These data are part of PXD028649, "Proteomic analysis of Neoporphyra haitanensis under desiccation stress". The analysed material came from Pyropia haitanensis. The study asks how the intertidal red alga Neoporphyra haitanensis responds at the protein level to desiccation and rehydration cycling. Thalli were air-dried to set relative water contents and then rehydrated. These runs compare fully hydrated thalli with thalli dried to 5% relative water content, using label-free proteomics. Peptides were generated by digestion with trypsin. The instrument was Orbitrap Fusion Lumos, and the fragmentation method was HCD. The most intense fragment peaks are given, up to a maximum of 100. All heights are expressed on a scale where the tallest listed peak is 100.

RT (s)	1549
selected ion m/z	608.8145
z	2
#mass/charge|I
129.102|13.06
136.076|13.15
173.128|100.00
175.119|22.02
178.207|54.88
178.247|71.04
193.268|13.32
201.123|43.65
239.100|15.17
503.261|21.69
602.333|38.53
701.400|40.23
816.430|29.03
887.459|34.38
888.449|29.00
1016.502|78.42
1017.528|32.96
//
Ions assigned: 175.119 y1, 503.261 y4, 602.333 y5, 701.400 y6, 816.430 y7, 887.459 y8, 1016.502 y9, 201.123 b2, 173.128 a2
Top candidate: SLEADVVQAER (near certain, 99%)
Mods: none
Precursor mass error: +4.0 ppm
Bonds covered: 7 of 10
Stretches of unproven order: S1-L2, Q8-E10